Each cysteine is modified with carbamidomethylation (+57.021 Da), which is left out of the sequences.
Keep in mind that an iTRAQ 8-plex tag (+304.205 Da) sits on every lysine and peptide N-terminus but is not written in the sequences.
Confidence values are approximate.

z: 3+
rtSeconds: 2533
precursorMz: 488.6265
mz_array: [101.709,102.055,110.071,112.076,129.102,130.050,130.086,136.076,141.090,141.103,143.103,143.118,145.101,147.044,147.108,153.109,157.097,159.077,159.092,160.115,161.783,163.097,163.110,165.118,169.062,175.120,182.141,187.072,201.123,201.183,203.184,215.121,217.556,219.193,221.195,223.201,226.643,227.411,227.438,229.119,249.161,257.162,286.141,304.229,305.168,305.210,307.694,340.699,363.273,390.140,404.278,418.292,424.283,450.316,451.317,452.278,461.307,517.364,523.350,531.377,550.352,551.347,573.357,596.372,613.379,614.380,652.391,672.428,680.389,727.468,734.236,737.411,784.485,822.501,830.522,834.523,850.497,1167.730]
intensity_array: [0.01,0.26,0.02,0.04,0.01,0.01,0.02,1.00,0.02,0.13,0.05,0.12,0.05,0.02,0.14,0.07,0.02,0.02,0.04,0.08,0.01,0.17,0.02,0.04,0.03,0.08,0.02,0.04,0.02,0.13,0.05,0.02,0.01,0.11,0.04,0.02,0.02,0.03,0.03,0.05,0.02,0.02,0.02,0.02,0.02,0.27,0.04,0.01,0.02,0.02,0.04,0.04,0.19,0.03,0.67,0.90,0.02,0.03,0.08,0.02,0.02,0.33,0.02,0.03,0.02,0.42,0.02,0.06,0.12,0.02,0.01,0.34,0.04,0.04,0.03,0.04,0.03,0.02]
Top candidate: FVEGLYK
How sure: 99%
Competing matches: nothing close
Mods: only the fixed ones
Formula: C56[13C]14H110N14[15N]2O17
Calculated monoisotopic mass: 1462.8645 Da
Precursor mass error: -4.7 ppm
Explained intensity: 69%
Order taken from the database: none
Ion assignments: 102.055 [imm. E], 136.076 [imm. Y], 159.077 [int(EG-CO)], 169.062 [int(EG-H2O)], 187.072 [int(EG)], 201.123 [int(VE-CO)], 229.119 [int(VE)], 286.141 [int(VEG)], 305.210 [whole tag], 307.694 [y2++], 424.283 [a1], 451.317 [y1], 452.278 [b1], 523.350 [a2], 551.347 [b2], 596.372 [y2-H2O], 614.380 [y2], 652.391 [a3], 680.389 [b3], 727.468 [y3], 737.411 [b4], 784.485 [y4], 822.501 [a5], 850.497 [b5]

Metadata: Origin (species): Capra hircus. Experimental condition: strain: Anhui white goat; material: ovary; itraq mix: prepubertal and pubertal ovaries. The digesting enzyme was trypsin. Recorded on Q Exactive HF.